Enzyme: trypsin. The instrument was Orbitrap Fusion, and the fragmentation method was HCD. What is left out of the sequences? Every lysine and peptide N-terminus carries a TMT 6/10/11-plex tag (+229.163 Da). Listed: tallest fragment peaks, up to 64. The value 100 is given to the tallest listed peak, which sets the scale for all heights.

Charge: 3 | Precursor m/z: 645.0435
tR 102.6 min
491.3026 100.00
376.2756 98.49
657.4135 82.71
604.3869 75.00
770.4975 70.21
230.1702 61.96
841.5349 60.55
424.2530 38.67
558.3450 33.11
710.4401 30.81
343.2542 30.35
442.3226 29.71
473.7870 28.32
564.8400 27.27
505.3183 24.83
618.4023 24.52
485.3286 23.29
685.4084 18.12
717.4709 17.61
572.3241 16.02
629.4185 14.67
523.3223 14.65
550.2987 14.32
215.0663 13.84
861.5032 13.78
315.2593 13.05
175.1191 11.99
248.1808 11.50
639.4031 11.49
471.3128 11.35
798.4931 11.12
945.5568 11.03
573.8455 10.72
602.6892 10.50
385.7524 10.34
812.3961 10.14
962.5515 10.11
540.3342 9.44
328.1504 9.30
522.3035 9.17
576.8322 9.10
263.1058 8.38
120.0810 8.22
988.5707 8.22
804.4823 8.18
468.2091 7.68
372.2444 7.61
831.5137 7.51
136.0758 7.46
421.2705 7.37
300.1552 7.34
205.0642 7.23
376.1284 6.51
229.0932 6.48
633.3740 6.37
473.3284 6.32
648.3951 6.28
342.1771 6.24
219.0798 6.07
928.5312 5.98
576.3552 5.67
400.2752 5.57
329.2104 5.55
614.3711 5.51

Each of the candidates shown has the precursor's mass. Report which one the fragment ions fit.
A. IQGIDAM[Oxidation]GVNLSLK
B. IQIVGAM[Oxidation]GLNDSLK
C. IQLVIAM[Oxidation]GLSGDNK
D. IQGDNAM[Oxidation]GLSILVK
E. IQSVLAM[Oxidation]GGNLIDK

E: IQSVLAM[Oxidation]GGNLIDK.

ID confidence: 99%
Fragment ions: 491.30 -> y2+; 376.28 -> y1+; 657.41 -> b4+; 604.39 -> y3+; 770.50 -> b5+; 230.17 -> intact tag; 841.53 -> b6+; 558.35 -> b3+; 343.25 -> b1+; 717.47 -> y4+; 629.42 -> a4+; 315.26 -> a1+; 639.40 -> b4-H2O+; 471.31 -> b2+; 945.56 -> y7+; 540.33 -> b3-H2O+; 988.57 -> b7+; 831.51 -> y5+; 205.06 -> int. M[Oxidation]G; 376.13 -> int. M[Oxidation]GGN; 229.09 -> int. GGN; 342.18 -> int. GGNL; 219.08 -> int. AM[Oxidation]; 928.53 -> y7-NH3+